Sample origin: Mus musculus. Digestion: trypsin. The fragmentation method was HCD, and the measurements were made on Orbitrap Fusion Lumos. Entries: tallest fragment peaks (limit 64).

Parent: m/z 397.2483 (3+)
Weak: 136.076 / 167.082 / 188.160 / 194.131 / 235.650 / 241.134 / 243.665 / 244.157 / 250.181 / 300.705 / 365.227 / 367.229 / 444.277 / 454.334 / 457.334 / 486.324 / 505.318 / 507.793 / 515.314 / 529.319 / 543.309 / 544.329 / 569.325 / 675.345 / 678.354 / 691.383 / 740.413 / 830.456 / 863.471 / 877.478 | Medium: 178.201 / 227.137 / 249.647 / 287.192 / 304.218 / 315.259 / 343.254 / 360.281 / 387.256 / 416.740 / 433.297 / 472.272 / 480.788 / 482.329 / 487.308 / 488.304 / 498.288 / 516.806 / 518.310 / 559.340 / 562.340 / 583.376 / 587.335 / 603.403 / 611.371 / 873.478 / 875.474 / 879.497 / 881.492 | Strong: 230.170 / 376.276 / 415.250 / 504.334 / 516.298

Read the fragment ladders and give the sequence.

Converting the precursor at m/z 397.2483 (3+) to neutral mass gives 1188.723 Da.

Starting from water plus a proton (19.018), the y series reads from the C-terminus:
y1 376.276: +357.258 = K(+229.16)
y2 504.334: +128.058 = Q
y3 603.403: +99.069 = V
Difference between MH+ and the last y ion: 586.33 = residues not identified by this step

b fragments, read from the N-terminus, starting with one proton (1.007):
b1 287.192: +286.185 = G with the terminal +229.16
b2 415.250: +128.058 = Q
b3 516.298: +101.048 = T
b4 587.335: +71.037 = A
Last b ion to whole peptide (MH+, less water): 584.38 = residues not identified by this step

With a calculated mass of 1188.723 Da, (+229.16)-GQTAVQK(+229.16) is the matched peptide.

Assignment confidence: firm, 98%
Peak annotations: intact tag at 230.17; y2-NH3^2+ at 244.16; b1 at 287.19; y1 at 376.28; a2 at 387.26; b2 at 415.25; y2-H2O at 486.32; y2-NH3 at 487.31; a3 at 488.30; b3-H2O at 498.29; y2 at 504.33; b3 at 516.30; a4 at 559.34; b4-H2O at 569.33; b4 at 587.34; y3 at 603.40